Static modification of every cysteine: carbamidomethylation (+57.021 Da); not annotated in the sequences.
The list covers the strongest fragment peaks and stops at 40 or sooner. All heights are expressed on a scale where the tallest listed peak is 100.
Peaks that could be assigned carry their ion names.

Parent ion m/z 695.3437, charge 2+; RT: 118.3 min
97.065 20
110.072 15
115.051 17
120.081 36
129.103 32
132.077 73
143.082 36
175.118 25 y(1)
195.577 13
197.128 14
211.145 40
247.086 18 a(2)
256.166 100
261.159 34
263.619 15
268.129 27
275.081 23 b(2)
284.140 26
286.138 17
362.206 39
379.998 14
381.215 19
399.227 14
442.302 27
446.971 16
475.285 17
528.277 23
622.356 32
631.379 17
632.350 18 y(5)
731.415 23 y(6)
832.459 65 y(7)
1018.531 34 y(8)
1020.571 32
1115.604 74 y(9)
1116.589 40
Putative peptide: NCPWTVALWSR
ID confidence: 99%
Chemical formula: C63H92N18O16S
Monoisotopic mass: 1388.6659 Da
Intensity explained: 26%
Bonds covered: 6 of 10
Neutral mass: 1388.673 Da
Residues the ladder does not order: N1-C2, A7-S10

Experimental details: Organism of origin: Homo sapiens. Protein digestion was performed with trypsin. Setup: Q Exactive, HCD.